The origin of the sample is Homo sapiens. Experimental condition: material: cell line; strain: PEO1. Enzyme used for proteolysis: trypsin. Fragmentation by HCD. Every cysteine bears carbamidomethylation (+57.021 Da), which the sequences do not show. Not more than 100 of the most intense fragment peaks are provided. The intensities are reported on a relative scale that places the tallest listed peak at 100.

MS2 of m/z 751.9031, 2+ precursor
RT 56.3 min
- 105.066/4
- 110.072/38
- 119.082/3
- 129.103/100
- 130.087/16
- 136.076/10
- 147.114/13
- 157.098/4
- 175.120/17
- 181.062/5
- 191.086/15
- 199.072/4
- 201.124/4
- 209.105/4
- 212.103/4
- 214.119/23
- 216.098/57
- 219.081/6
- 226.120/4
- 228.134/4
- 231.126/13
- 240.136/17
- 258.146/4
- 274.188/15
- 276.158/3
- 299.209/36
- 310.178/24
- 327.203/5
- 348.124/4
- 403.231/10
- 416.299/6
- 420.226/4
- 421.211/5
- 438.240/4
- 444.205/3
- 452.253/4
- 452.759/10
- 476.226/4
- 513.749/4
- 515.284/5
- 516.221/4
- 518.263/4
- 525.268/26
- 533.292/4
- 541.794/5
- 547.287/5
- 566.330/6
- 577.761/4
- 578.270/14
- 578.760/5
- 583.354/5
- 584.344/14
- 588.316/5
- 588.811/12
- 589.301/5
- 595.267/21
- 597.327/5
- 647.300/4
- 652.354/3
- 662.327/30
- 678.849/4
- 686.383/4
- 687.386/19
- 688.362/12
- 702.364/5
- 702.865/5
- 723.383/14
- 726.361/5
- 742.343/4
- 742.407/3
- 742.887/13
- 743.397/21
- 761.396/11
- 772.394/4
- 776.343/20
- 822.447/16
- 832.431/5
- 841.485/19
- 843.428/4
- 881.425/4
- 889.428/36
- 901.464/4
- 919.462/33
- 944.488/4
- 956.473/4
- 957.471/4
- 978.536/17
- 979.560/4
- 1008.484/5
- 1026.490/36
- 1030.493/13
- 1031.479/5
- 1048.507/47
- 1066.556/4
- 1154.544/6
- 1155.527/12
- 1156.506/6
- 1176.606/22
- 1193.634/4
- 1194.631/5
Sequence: VGGLKESAVHSQYK (confidence 99%)
Mods: none
Chemical formula: C66H107N19O21
Calculated mass: 1501.7889 Da
Error: +1.8 ppm
Share of listed intensity explained: 61%
Bond coverage: 13 of 13
Protein: Ribonucleases P/MRP protein subunit POP1 (POP1, Q99575)
Observed mass: 1501.792 Da
Order taken from the database: none
Peak annotations: y_1 +K at 147.114; y_2 +Y at 310.178; y_3 +Q at 438.240; y_4 +S at 525.268; y_5 +H at 662.327; y_6 +V at 761.396; y_7 +A at 832.431; y_8 +S at 919.462; y_9 +E at 1048.507; y_10 +K at 1176.606; y_10^2 at 588.811; y_13^2 +GGL at 702.364; b_2 +VG at 157.098; b_3 +G at 214.119; b_4 +L at 327.203; b_6 +KE at 584.344; b_8 +SA at 742.407; b_9 +V at 841.485; b_10 +H at 978.536; b_11^2 +S at 533.292; b_12 +Q at 1193.634; b_12^2 at 597.327; b_13^2 +Y at 678.849; y_1-17 at 130.087; y_3-18 at 420.226; y_3-17 at 421.211; y_8-18 at 901.464; y_9-18 at 1030.493; y_9-17 at 1031.479; b_6-18 at 566.330; b_12-18^2 at 588.316; a_2 at 129.103; a_4 at 299.209; parent-18^2 at 742.887; parent-17^2 at 743.397; internal-SQ at 216.098; internal-GGL at 228.134; internal-KE-18 at 240.136; internal-KE at 258.146; internal-HSQY at 516.221; immonium H at 110.072; immonium Y at 136.076; y_13^2+i at 702.865; b_12+i at 1194.631